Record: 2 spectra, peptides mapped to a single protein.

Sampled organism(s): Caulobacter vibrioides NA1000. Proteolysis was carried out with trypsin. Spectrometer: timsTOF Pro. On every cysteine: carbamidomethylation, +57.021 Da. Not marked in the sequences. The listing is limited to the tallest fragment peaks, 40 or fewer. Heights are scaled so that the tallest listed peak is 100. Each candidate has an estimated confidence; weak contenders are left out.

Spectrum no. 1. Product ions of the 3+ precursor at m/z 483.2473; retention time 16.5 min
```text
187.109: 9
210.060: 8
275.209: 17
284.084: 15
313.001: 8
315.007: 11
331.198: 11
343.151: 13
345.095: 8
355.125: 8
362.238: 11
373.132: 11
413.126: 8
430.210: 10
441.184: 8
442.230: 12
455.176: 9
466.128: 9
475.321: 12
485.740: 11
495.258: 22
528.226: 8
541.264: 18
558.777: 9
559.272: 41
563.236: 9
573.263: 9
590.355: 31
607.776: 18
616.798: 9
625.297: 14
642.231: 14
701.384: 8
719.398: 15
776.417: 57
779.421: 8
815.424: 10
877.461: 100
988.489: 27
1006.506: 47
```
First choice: VVDQETGEDLSKK (prob. 99%)
Fragment assignments: 877.461 = y_8 | 776.417 = y_7 | 1006.506 = y_9 | 559.272 = y_10-NH3++ | 590.355 = y_5 | 988.489 = y_9-H2O | 275.209 = y_2 | 719.398 = y_6 | 625.297 = y_11++ | 442.230 = b_4 | 475.321 = y_4 | 362.238 = y_3 | 558.777 = y_10-H2O++ | 616.798 = y_11-NH3++ | 701.384 = y_6-H2O

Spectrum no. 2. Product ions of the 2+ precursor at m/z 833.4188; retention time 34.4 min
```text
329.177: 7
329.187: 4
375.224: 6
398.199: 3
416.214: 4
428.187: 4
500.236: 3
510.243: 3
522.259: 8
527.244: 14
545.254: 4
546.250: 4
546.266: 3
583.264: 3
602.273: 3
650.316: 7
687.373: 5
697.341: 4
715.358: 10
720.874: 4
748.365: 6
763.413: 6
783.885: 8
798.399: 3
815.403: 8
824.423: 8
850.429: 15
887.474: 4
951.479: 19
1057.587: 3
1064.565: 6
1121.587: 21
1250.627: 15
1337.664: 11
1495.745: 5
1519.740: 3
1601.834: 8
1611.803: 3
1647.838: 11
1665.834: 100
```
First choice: VAGTSEGLTSLQM[Oxidation]DIK (prob. 99%)
Fragment assignments: 1665.834 = p | 1121.587 = y_10 | 951.479 = y_8 | 850.429 = y_7 | 1250.627 = y_11 | 527.244 = b_6-H2O | 1337.664 = y_12 | 715.358 = b_8 | 824.423 = p-H2O++ | 522.259 = y_4 | 783.885 = y_15++ | 650.316 = y_5 | 329.177 = b_4 | 1064.565 = y_9 | 748.365 = y_14++ | 375.224 = y_3 | 1495.745 = y_14 | 545.254 = b_6 | 416.214 = b_5 | 697.341 = b_8-H2O | 602.273 = b_7 | 1519.740 = b_15 | 798.399 = b_9-H2O | 398.199 = b_5-H2O | 1057.587 = y_10-CH4SO

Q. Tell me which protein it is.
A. Polyribonucleotide nucleotidyltransferase (pnp, B8GWZ0).

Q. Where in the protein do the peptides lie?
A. VAGTSEGLTSLQMDIK (497-512), VVDQETGEDLSKK (693-705).

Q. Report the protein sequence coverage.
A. 29 of its 712 residues (4%).